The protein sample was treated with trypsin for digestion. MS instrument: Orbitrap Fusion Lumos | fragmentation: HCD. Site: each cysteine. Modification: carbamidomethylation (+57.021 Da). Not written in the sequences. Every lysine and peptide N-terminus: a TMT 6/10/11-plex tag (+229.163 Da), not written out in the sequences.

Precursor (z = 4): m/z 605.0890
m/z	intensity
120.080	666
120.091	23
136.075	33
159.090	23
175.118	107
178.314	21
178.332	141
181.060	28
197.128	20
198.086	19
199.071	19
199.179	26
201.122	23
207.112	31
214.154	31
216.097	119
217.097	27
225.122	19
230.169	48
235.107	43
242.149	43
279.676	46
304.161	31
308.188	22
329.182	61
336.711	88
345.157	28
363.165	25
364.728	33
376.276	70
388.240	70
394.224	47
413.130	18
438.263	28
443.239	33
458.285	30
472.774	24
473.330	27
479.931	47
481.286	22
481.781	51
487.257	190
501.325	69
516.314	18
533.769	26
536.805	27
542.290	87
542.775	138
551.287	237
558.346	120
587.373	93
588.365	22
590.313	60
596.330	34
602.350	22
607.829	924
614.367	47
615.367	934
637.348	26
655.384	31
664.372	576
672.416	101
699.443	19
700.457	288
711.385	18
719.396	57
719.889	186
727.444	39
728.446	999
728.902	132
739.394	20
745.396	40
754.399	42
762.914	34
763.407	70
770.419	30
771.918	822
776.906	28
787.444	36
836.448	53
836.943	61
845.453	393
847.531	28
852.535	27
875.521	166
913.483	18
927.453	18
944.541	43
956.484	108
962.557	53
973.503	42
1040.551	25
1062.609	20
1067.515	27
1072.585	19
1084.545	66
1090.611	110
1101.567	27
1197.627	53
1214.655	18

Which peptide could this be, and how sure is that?
GTLGGLFSQILQGEDIVRER, firm, 99%

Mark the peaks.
[(175.118, "y(1)+"), (304.161, "y(2)+"), (672.416, "y(5)+"), (336.711, "y(5)++"), (787.444, "y(6)+"), (394.224, "y(6)++"), (973.503, "y(8)+"), (487.257, "y(8)++"), (1101.567, "y(9)+"), (551.287, "y(9)++"), (1214.655, "y(10)+"), (607.829, "y(10)++"), (664.372, "y(11)++"), (771.918, "y(13)++"), (845.453, "y(14)++"), (388.240, "b(2)+"), (501.325, "b(3)+"), (558.346, "b(4)+"), (615.367, "b(5)+"), (728.446, "b(6)+"), (875.521, "b(7)+"), (962.557, "b(8)+"), (1090.611, "b(9)+"), (443.239, "y(3)-NH3+"), (655.384, "y(5)-NH3+"), (770.419, "y(6)-NH3+"), (956.484, "y(8)-NH3+"), (1084.545, "y(9)-NH3+"), (542.775, "y(9)-NH3++"), (1197.627, "y(10)-NH3+"), (719.396, "y(12)-H2O++"), (719.889, "y(12)-NH3++"), (762.914, "y(13)-H2O++"), (763.407, "y(13)-NH3++"), (836.448, "y(14)-H2O++"), (836.943, "y(14)-NH3++"), (944.541, "b(8)-H2O+"), (473.330, "a(3)+"), (587.373, "a(5)+"), (700.457, "a(6)+"), (847.531, "a(7)+"), (198.086, "internal SQ-H2O"), (207.112, "internal FS-CO"), (214.154, "internal QI-CO"), (216.097, "internal SQ"), (217.097, "internal FS-H2O"), (235.107, "internal FS"), (242.149, "internal QI"), (329.182, "internal SQI"), (345.157, "internal FSQ-H2O"), (363.165, "internal FSQ"), (120.080, "F immonium"), (230.169, "intact tag")]

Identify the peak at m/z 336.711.
Peak m/z 336.711 -> y(5)++: the last 5 residues (IVRER), charge 2+.

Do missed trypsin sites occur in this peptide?
Yes, 1; the enzyme did not cut after R18.